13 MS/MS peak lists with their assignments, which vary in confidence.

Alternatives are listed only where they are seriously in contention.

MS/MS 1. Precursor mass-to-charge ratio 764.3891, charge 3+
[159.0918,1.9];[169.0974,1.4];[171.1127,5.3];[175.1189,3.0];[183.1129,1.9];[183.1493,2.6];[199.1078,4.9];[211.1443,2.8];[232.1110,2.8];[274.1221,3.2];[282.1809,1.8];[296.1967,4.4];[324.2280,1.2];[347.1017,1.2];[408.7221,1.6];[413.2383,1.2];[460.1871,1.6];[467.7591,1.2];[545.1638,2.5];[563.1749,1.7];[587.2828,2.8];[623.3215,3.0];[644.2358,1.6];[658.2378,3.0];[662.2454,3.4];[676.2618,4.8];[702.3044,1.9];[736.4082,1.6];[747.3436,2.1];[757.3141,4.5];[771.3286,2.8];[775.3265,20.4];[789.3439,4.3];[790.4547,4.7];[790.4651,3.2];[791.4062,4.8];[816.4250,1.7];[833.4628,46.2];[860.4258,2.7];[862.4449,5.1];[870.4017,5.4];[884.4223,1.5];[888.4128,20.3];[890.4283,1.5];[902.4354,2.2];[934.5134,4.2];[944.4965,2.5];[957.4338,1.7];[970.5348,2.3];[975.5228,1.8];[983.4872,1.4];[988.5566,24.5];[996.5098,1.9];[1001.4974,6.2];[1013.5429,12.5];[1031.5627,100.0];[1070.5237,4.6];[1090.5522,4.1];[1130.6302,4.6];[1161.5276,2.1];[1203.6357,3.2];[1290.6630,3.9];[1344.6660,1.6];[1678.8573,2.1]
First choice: VSEC[Carbamidomethyl]DALILC[Carbamidomethyl]VPTPLNK[Carbamyl]YR
Chance of being right: 0.90
Modifications: carbamidomethylation on C4, carbamidomethylation on C10 and carbamylation on K17
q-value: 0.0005
Protein's organism: Pseudomonas aeruginosa
Observed mass: 2290.145 Da
Assigned peaks:
169.10	b2-H2O+
171.11	PT-CO internal
175.12	y1+
183.15	PL-CO internal
199.11	PT internal
211.14	PL internal
274.12	LC[Carbamidomethyl] internal
347.10	C[Carbamidomethyl]DA internal
408.72	y6-NH3++
413.24	DALI internal
460.19	C[Carbamidomethyl]DAL internal
467.76	y7++
623.32	y4+
644.24	b6-H2O+
662.25	b6+
736.41	y5+
757.31	b7-H2O+
775.33	b7+
833.46	y6+
870.40	b8-H2O+
888.41	b8+
934.51	y7+
983.49	b9-H2O+
1001.50	b9+
1013.54	y8-H2O+
1031.56	y8+
1130.63	y9+
1161.53	b10+
1290.66	y10+

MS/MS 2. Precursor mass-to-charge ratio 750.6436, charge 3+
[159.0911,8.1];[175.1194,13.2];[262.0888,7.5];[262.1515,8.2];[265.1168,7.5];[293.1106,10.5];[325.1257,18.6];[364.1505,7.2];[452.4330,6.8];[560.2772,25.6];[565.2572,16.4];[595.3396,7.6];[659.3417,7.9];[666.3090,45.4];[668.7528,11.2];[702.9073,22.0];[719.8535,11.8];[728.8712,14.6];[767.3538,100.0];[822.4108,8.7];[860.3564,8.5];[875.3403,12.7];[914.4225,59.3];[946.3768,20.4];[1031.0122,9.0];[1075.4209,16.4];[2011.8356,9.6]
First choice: [Carbamyl]-SGHWSNYAENM[Oxidation]FTTSSESR
Chance of being right: 0.75
Observed mass: 2248.909 Da
Assigned peaks:
159.09	W immonium
175.12	y1+
262.15	y2+
325.13	b3+
364.15	YAE internal
565.26	y5+
666.31	y6+
668.75	b11++
767.35	y7+
875.34	b7+
914.42	y8+
946.38	b8+
1075.42	b9+

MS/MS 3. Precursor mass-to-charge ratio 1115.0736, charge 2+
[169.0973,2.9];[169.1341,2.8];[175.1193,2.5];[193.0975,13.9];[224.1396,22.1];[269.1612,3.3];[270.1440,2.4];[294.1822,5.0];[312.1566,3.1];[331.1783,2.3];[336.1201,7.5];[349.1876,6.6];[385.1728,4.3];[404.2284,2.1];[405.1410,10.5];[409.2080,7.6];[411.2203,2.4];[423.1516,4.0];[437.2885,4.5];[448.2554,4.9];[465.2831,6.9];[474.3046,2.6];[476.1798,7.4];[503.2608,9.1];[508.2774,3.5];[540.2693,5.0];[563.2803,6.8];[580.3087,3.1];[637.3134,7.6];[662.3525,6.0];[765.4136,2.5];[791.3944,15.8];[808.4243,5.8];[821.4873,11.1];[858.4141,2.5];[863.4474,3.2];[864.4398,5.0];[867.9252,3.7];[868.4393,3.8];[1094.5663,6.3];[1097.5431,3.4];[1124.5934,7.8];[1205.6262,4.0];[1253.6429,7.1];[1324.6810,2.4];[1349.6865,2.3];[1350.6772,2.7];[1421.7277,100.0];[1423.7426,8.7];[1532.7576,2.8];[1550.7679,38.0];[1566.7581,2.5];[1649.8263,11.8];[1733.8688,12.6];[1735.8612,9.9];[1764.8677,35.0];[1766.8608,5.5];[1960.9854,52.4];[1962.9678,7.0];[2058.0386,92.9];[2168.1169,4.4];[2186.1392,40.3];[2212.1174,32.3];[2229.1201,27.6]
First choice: K[Carbamyl]PPVDVEPAETSDLAYSLVR
Chance of being right: 0.90
Modifications: carbamylation on K1
Protein's organism: Pseudomonas aeruginosa
Observed mass: 2228.133 Da
Assigned peaks:
169.10	PA internal
175.12	y1+
269.16	b2+
294.18	PPV internal
312.16	PVD internal
349.19	b3-NH3+
409.21	PPVD internal
437.29	a4+
448.26	b4-NH3+
465.28	b4+
474.30	y4+
508.28	PPVDV internal
540.27	PVDVE internal
563.28	b5-NH3+
580.31	b5+
662.35	b6-NH3+
791.39	b7-NH3+
808.42	b7+
821.49	y7+
1124.59	y10+
1253.64	y11+
1324.68	y12+
1421.73	y13+
1532.76	y14-H2O+
1550.77	y14+
1649.83	y15+
1764.87	y16+
1960.99	y18+
2058.04	y19+

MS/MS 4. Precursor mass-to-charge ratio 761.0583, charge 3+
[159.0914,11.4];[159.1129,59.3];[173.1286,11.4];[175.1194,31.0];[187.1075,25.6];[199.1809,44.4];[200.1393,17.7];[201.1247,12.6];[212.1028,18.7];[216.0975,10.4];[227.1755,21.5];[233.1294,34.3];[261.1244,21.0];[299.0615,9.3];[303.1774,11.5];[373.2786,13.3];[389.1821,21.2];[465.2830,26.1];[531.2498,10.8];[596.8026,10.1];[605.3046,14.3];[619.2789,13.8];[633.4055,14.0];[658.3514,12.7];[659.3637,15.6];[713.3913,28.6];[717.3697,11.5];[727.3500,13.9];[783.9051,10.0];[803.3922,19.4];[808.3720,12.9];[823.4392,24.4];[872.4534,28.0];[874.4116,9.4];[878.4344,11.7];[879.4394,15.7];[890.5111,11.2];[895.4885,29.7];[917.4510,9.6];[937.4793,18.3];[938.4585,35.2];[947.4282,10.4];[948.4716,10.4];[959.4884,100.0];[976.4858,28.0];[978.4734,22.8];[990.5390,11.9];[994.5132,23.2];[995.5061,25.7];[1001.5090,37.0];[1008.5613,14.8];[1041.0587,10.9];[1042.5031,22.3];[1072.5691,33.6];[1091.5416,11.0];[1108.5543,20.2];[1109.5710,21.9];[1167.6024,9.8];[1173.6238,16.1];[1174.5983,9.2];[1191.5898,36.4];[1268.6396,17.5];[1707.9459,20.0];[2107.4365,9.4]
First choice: IITHPNFNGNTLDND[Dehydrated]IM[Oxidation]LIK
Chance of being right: 0.45
Close rivals: IITHPNFNGNTLD[Dehydrated]NDIM[Oxidation]LIK (prob. 0.40)
Protein's organism: Sus scrofa
Observed mass: 2280.153 Da
Assigned peaks (best match):
199.18	a2+
227.18	b2+
373.28	y3+
465.28	b4+
605.30	b11++
633.41	y5+
713.39	y6-NH3+
803.39	y14++
823.44	b7+
895.49	y8-CH4SO+
937.48	b8+
959.49	y8+
994.51	b9+
1072.57	y9+
1091.54	b10-NH3+
1108.55	b10+
1173.62	y10+
1191.59	b11-H2O+

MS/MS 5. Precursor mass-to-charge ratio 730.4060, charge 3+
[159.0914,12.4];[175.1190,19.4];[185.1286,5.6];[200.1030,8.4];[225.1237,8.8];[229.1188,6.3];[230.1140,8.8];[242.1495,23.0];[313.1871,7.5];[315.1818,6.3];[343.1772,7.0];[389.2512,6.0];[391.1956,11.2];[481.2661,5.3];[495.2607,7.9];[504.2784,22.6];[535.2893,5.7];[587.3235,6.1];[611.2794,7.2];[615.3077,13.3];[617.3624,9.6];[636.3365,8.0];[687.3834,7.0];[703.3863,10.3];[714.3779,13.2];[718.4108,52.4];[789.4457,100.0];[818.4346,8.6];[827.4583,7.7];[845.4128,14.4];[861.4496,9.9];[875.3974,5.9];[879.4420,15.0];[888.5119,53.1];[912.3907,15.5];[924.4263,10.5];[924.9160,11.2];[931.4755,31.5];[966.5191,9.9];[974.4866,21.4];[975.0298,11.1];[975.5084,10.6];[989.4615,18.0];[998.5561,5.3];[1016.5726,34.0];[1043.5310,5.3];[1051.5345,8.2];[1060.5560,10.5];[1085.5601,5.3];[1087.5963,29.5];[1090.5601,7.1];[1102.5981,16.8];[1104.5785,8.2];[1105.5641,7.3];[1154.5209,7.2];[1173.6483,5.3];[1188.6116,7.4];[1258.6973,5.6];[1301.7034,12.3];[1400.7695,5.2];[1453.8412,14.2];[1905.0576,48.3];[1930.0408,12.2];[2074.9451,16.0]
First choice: none found
Observed mass: 2188.196 Da

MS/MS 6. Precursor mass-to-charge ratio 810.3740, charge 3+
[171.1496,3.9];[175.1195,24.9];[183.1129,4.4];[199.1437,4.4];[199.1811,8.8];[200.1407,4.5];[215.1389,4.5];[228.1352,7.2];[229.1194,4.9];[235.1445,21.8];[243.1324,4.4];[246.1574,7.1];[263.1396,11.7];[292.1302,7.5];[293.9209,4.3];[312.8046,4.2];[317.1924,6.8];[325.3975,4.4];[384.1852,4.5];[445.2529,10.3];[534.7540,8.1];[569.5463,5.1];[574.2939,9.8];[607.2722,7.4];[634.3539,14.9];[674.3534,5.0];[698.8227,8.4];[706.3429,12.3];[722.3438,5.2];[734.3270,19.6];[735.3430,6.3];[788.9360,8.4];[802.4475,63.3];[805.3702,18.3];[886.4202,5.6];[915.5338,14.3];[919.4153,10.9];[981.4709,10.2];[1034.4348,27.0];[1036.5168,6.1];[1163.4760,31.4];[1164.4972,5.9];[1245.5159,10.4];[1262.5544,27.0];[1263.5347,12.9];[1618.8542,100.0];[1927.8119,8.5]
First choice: YVESQVYQAVVEN[Deamidated]NAC[Carbamidomethyl]EQAAR
Chance of being right: 0.90
Close rivals: YVESQVYQAVVENN[Deamidated]AC[Carbamidomethyl]EQAAR (prob. 0.05)
Modifications: deamidation on N13 and carbamidomethylation on C16
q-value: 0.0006
Protein's organism: Pseudomonas aeruginosa
Observed mass: 2428.100 Da
Assigned peaks (best match):
171.15	VV-CO internal
175.12	y1+
199.14	VV internal
200.14	QV-CO internal
228.14	QV internal
229.12	VE internal
235.14	a2+
246.16	y2+
263.14	b2+
292.13	YQ internal
317.19	y3+
445.25	y4+
574.29	y5+
607.27	b5+
706.34	b6+
734.33	y6+
805.37	y7+
919.42	y8+
1034.43	y9+
1163.48	y10+
1245.52	y11-NH3+
1262.55	y11+

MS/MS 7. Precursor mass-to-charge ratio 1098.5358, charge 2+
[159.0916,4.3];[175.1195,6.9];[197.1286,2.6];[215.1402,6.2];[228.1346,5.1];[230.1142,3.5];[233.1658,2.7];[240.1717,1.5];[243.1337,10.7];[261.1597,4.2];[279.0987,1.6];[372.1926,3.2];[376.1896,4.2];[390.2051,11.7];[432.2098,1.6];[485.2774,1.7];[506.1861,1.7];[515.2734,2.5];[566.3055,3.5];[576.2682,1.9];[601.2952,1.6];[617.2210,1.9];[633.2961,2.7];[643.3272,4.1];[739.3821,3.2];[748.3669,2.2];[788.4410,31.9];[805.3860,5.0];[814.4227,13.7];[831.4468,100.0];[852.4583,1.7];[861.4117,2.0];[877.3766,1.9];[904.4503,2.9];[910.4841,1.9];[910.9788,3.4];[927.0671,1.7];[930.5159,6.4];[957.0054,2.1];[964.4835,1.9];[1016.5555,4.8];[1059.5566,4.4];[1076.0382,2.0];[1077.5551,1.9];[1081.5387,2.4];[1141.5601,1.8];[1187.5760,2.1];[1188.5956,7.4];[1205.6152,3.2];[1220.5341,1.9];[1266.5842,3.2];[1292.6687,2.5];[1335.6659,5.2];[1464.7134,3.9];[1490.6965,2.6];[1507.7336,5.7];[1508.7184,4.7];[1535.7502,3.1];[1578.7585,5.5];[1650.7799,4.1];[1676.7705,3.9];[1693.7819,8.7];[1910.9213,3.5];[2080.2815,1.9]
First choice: ELFIDAGDFEEVPPAGYK[Carbamyl]R
Chance of being right: 0.90
Modifications: carbamylation on K18
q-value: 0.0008
Protein's organism: Pseudomonas aeruginosa
Observed mass: 2195.057 Da
Assigned peaks:
175.12	y1+
197.13	VP internal
215.14	a2+
233.17	LF-CO internal
243.13	b2+
261.16	LF internal
372.19	b3-H2O+
376.19	FID internal
390.21	b3+
485.28	b4-H2O+
566.31	y4+
814.42	y7-NH3+
831.45	y7+
930.52	y8+
1059.56	y9+
1188.60	y10+
1335.67	y11+
1490.70	y13-NH3+
1507.73	y13+
1578.76	y14+
1676.77	y15-NH3+
1693.78	y15+

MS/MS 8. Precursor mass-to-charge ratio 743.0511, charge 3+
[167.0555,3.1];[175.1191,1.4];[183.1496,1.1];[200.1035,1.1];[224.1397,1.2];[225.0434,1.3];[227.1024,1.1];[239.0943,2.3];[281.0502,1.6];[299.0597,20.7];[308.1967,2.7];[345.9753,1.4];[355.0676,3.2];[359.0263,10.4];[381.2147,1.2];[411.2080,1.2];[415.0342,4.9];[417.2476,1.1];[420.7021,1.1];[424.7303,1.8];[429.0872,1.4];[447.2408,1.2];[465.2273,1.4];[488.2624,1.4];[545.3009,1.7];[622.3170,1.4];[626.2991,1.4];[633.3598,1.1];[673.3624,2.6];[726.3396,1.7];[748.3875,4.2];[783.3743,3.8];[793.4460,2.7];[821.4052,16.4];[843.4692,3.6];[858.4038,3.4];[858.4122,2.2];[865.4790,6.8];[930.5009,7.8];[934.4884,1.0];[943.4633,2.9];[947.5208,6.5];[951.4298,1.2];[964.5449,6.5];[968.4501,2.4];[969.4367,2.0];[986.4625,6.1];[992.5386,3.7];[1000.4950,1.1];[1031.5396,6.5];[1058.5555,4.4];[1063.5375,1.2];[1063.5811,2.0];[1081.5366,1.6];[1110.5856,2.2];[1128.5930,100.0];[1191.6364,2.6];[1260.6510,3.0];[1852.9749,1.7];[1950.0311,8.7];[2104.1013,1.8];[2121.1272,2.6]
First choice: AK[Carbamyl]SGGAGATGGAGIPPIPEVDFSK
Chance of being right: 0.20
Close rivals: [Carbamyl]-AKSGGAGATGGAGIPPIPEVDFSK (prob. 0.20)
Observed mass: 2226.131 Da
Assigned peaks (best match):
200.10	AGA internal
227.10	PE internal
308.20	IPP internal
381.21	y3+
411.21	y7++
420.70	b11-H2O++
465.23	b12++
626.30	b8-NH3+
633.36	PPIPEV internal
726.34	b9-H2O+
783.37	b10-H2O+
821.41	y7+
858.40	b11+
934.49	y8+
968.45	b13-H2O+
969.44	b13-NH3+
986.46	b13+
1031.54	y9+
1081.54	b14-H2O+
1110.59	y10-H2O+
1128.59	y10+

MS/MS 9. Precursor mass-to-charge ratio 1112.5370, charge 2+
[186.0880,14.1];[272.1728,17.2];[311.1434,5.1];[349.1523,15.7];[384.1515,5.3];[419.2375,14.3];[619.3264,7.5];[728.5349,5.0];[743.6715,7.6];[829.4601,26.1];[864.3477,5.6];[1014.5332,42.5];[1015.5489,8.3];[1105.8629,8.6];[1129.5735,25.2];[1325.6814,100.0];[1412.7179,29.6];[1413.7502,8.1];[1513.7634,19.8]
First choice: GQYFTNTSPVN[Deamidated]GQPIAEFPR
Chance of being right: 0.99
Modifications: deamidation on N11
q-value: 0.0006
Observed mass: 2223.059 Da
Assigned peaks:
186.09	b2+
272.17	y2+
349.15	b3+
419.24	y3+
619.33	y5+
829.46	y7+
1014.53	y9+
1129.57	y10+
1325.68	y12+
1412.72	y13+
1513.76	y14+

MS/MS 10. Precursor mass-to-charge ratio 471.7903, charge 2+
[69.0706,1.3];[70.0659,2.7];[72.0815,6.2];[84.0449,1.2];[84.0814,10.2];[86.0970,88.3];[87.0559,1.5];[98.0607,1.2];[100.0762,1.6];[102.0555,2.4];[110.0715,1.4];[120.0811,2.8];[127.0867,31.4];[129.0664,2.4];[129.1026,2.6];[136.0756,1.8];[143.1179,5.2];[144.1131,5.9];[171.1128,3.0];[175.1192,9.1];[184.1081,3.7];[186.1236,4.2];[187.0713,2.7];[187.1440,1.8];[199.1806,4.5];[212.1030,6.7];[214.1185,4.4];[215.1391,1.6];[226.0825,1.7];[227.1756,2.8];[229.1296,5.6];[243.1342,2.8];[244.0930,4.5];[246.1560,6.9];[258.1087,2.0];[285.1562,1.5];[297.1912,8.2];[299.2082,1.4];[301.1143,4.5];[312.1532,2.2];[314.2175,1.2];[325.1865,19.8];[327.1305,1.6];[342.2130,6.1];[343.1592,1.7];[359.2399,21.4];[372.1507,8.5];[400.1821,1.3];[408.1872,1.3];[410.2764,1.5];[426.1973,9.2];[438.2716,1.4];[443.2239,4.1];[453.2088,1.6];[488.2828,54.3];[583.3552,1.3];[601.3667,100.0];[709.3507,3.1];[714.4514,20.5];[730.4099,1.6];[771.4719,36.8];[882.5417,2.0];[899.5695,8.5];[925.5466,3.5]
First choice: K[Carbamyl]GILELAR
Chance of being right: 0.85
Modifications: carbamylation on K1
Protein's organism: Pseudomonas aeruginosa
Observed mass: 941.566 Da
Assigned peaks:
84.04	E-H2O immonium
86.10	L/I immonium
102.06	E immonium
143.12	GI-CO internal
144.11	a1+
171.11	GI internal
175.12	y1+
199.18	IL-CO internal
212.10	b2-NH3+
215.14	LE-CO internal
227.18	IL internal
229.13	b2+
243.13	LE internal
246.16	y2+
314.22	a3+
325.19	b3-NH3+
342.21	b3+
359.24	y3+
438.27	b4-NH3+
488.28	y4+
583.36	y5-H2O+
601.37	y5+
714.45	y6+
771.47	y7+

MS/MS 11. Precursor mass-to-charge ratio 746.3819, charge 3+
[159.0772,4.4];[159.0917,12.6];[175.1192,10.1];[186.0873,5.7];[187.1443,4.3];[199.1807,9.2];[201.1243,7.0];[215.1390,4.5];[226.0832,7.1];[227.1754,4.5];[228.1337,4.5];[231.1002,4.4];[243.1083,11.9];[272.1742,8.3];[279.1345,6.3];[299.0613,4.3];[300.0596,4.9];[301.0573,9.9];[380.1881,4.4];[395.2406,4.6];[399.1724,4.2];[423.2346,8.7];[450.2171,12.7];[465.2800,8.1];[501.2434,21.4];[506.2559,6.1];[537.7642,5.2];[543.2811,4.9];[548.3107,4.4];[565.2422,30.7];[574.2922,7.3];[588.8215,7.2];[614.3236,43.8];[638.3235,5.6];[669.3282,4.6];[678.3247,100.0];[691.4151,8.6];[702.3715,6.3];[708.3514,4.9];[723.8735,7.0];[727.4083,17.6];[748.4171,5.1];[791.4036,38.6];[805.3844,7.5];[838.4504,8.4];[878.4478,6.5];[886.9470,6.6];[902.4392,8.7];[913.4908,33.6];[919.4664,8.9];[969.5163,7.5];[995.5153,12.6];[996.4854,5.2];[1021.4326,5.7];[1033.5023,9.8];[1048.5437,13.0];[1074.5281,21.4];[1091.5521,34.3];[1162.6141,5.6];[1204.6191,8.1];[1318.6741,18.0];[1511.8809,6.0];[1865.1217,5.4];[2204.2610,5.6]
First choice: ATIHPGK[Carbamyl]LDDINQILDQM[Oxidation]R
Chance of being right: 0.90
Modifications: carbamylation on K7 and oxidation on M18
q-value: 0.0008
Observed mass: 2236.124 Da
Assigned peaks:
175.12	y1+
187.14	TI-CO internal
199.18	IL-CO internal
215.14	TI internal
227.18	IL internal
228.13	IN internal
243.11	NQ internal
395.24	a4+
423.23	b4+
450.22	y3+
501.24	y4-CH4SO+
537.76	b10-NH3++
565.24	y4+
614.32	y5-CH4SO+
678.32	y5+
723.87	b13++
727.41	y6-CH4SO+
748.42	b7+
791.40	y6+
902.44	y7-NH3+
919.47	y7+
969.52	y8-CH4SO+
1033.50	y8+
1074.53	b10-NH3+
1091.55	b10+
1204.62	b11+
1318.67	b12+

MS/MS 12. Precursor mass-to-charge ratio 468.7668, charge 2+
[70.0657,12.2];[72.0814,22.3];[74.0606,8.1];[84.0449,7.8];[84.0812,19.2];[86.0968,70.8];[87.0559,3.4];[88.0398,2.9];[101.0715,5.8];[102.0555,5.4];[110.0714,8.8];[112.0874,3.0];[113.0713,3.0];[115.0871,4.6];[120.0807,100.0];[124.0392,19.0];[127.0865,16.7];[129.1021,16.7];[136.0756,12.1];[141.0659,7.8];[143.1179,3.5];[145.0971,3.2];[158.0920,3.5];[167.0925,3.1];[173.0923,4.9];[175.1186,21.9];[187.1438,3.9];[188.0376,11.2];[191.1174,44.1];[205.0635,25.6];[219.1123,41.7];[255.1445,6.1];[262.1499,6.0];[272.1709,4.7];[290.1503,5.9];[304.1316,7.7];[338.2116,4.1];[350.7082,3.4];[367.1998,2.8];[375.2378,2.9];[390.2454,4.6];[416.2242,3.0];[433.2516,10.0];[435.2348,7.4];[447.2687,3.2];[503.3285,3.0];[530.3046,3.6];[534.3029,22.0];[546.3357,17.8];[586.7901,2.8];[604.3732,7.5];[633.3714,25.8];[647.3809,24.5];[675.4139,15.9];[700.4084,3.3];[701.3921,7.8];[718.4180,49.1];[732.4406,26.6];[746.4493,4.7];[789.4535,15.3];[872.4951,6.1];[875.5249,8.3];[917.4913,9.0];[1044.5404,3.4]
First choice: FAATLK[Carbamyl]SR
Chance of being right: 0.90
Modifications: carbamylation on K6
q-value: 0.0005
Protein's organism: Pseudomonas aeruginosa
Observed mass: 935.519 Da
Assigned peaks:
74.06	T immonium
86.10	L/I immonium
112.09	R-NH3 immonium
120.08	F immonium
145.10	AT-CO internal
158.09	y1-NH3+
173.09	AT internal
175.12	y1+
191.12	a2+
219.11	b2+
262.15	y2+
290.15	b3+
350.71	y6-H2O++
416.22	y3-NH3+
433.25	y3+
546.34	y4+
647.38	y5+
700.41	y6-H2O+
701.39	y6-NH3+
718.42	y6+
789.45	y7+

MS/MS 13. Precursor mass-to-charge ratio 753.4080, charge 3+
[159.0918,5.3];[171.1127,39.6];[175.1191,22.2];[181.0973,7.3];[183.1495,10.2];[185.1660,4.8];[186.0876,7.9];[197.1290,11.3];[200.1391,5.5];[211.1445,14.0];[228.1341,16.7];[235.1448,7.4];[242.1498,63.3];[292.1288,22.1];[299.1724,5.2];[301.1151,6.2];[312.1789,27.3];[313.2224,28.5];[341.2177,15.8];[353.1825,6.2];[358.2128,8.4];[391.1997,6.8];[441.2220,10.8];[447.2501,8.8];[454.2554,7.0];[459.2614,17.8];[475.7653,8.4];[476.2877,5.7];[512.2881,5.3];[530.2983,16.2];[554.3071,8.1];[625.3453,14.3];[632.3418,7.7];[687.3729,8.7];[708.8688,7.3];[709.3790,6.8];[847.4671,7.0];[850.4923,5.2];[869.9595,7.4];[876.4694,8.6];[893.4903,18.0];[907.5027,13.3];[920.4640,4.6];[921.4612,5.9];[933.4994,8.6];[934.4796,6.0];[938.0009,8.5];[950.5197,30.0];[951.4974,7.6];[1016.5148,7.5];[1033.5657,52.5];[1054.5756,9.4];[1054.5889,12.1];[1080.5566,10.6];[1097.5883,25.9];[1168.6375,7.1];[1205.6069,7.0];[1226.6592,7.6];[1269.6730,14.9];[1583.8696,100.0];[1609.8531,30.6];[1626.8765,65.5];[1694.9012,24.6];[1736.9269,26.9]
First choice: LGAVYQPLFTAFGPK[Carbamyl]AIEHR
Chance of being right: 0.90
Modifications: carbamylation on K15
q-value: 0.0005
Observed mass: 2257.202 Da
Assigned peaks:
171.11	b2+
175.12	y1+
183.15	PL-CO internal
211.14	PL internal
228.13	GAV internal
242.15	b3+
292.13	YQ internal
312.18	y2+
313.22	a4+
341.22	b4+
358.21	PLF internal
391.20	VYQ internal
441.22	y3+
447.25	y7++
459.26	PLFT internal
475.77	y8++
530.30	PLFTA internal
554.31	y4+
625.35	y5+
632.34	b6+
708.87	y12++
876.47	y7-NH3+
893.49	y7+
933.50	y8-NH3+
950.52	y8+
1033.57	b19-H2O++
1080.56	y9-NH3+
1097.59	y9+
1168.64	y10+
1269.67	y11+
1609.85	y14-NH3+
1626.88	y14+
1736.93	y15-H2O+

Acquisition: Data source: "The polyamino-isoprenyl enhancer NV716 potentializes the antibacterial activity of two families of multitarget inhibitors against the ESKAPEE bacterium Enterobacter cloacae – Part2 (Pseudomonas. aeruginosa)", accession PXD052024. Material from Pseudomonas aeruginosa BWHPSA046 was analysed. Proteins were subjected to digestion with trypsin. The instrument was Q Exactive Plus. Fragment peaks have been charge-reduced to 1+ wherever their charge could be determined.